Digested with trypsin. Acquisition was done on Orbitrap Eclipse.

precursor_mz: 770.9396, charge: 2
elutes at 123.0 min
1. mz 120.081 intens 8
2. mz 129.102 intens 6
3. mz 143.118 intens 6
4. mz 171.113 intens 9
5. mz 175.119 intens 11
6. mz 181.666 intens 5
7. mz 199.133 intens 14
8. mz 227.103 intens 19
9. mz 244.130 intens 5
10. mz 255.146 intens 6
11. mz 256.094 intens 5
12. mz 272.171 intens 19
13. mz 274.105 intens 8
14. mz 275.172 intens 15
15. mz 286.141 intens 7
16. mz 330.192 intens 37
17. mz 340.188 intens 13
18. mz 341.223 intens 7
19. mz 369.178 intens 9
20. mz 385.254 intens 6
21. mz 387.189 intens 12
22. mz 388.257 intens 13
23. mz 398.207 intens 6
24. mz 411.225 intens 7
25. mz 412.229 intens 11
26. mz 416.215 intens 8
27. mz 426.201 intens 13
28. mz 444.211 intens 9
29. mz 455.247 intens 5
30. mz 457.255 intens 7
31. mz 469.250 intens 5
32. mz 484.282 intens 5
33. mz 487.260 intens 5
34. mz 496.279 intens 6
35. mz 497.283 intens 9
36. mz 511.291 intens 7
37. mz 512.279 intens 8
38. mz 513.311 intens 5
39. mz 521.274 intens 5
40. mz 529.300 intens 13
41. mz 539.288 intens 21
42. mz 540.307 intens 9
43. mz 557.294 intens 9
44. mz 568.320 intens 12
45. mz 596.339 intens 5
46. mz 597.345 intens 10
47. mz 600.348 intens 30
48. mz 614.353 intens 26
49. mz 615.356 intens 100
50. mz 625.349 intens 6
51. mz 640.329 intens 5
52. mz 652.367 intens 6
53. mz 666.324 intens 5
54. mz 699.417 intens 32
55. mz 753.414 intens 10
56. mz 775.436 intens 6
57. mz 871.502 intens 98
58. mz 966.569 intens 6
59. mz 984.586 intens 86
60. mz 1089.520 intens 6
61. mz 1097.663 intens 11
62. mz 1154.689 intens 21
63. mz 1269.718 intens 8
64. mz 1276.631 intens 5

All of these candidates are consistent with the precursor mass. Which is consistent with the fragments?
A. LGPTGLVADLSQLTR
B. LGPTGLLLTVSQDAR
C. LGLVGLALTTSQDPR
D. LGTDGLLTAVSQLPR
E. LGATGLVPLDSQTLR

Option D.

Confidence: 0.99
Assigned peaks: 871.502: y(8), 984.586: y(9), 699.417: y(6), 600.348: y(5), 539.288: b(6)-H2O, 1154.689: y(11), 272.171: y(2), 529.300: a(6), 426.201: b(5)-H2O, 387.189: b(4), 1097.663: y(10), 175.119: y(1), 753.414: b(8)-H2O, 444.211: b(5), 171.113: b(2), 369.178: b(4)-H2O, 557.294: b(6), 416.215: a(5), 1269.718: b(13), 274.105: int(GTD), 286.141: int(DGL), 385.254: y(3), 255.146: y(2)-NH3, 652.367: b(7)-H2O, 966.569: y(9)-H2O, 143.118: a(2), 513.311: y(4), 484.282: y(9)-NH3++, 256.094: int(GTD-H2O)